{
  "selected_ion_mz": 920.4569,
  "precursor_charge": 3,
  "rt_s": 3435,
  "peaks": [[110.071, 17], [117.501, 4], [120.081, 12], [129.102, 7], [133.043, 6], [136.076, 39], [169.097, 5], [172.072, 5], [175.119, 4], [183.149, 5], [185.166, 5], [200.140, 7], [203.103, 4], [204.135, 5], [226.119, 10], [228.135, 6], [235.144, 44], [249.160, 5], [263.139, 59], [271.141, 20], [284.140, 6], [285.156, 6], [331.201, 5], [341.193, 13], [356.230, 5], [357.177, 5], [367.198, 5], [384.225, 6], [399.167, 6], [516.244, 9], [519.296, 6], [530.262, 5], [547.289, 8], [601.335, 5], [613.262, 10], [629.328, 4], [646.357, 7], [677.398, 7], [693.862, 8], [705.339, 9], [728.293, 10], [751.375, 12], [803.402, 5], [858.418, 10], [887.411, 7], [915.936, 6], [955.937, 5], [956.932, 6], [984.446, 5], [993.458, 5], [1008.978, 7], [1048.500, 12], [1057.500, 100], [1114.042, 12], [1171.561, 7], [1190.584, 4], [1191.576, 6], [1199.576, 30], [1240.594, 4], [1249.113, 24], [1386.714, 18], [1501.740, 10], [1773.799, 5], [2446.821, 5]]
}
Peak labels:
204.14,y2 +GK
341.19,y3 +H
803.40,y7
1386.71,y12
693.86,y12(2+)
1501.74,y13 +N(+0.98)
751.38,y13(2+)
858.42,y15(2+) +VD
915.94,y16(2+) +D
1008.98,y17(2+) +W
1057.50,y18(2+) +P
1114.04,y19(2+) +L
1199.58,y21(2+) +GN
1249.11,y22(2+) +V
263.14,b2 +VY
646.36,b6
129.10,y1-H2O
1048.50,y18-H2O(2+)
516.24,b5-NH3
629.33,b6-NH3
1240.59,b11-H2O
235.14,a2
172.07,int. GN
200.14,int. NL-CO
228.14,int. NL
271.14,int. VGN
284.14,int. PW
285.16,int. GNL
357.18,int. EQV
384.23,int. VGNL
399.17,int. PWD
613.26,int. PWDVD
728.29,int. PWDVDN(+0.98)
110.07,H immonium
120.08,F immonium
136.08,Y immonium
Call: VYVGNLPWDVDN(+0.98)GRLEQVFSEHGK 90%
PTMs: deamidation on N12 | Molecular formula: C124H183N33O39 | Monoisotopic mass: 2758.3351 Da | Bond coverage: 12 of 23 | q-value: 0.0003 | Residues the ladder does not order: V1-Y2, G4-N5, V10-D11, G13-Q17, V18-E21, G23-K24

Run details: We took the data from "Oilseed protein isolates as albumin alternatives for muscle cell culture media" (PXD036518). Sample conditions: organism: Brassica napus; material: rapeseed protein isolate; extract: alkaline extraction, acid precipitation, soluble at pH 7.2, ultrafiltration 3 kDa. Proteins were subjected to digestion with trypsin. Instrument and fragmentation method: Orbitrap Exploris 480, HCD.